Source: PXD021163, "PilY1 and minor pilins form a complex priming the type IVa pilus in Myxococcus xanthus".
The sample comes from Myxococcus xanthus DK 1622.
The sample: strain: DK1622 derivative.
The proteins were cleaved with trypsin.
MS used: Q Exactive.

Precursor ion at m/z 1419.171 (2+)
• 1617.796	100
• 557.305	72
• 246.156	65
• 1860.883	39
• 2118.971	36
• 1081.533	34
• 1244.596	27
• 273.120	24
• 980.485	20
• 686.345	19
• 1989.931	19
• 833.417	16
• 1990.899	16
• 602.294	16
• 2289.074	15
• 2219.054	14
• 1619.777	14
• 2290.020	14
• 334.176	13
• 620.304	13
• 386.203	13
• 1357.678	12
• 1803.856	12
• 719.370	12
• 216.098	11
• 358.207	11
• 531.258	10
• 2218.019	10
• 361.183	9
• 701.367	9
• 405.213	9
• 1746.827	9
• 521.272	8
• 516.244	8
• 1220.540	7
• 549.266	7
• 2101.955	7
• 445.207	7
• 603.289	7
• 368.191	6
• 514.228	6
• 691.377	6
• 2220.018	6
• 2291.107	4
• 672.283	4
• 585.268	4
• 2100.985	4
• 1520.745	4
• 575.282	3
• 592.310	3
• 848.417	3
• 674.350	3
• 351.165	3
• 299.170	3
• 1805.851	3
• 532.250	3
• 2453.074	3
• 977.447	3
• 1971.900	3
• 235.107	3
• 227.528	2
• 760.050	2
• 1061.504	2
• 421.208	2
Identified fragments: 246.156: y2 | 361.183: y3 | 557.305: y5 | 686.345: y6 | 833.417: y7 | 980.485: y8 | 1081.533: y9 | 1244.596: y10 | 1357.678: y11 | 1520.745: y12 | 1617.796: y13 | 1746.827: y14 | 1803.856: y15 | 1860.883: y16 | 1989.931: y17 | 2118.971: y18 | 2218.019: y19 | 2289.074: y20 | 216.098: b2 | 273.120: b3 | 386.203: b4 | 549.266: b5 | 620.304: b6 | 719.370: b7 | 848.417: b8 | 1220.540: b12 | 1971.900: y17-H2O | 2101.955: y18-NH3 | 368.191: b4-H2O | 531.258: b5-H2O | 602.294: b6-H2O | 701.367: b7-H2O | 358.207: a4 | 521.272: a5 | 592.310: a6 | 691.377: a7 | 235.107: internal-YA | 299.170: internal-QGL | 334.176: internal-GLY | 405.213: internal-GLYA
First choice: SQGLYAVEEGGEPYLYTFFEPVDAR
Estimated probability: 99%
Mods: none
Formula: C131H185N29O42
Monoisotopic mass: 2836.3232 Da
Cleavages seen: 21 of 24
Neutral mass: 2836.327 Da
Order not fixed by the main ion series: S1-Q2, P21-V22, A24-R25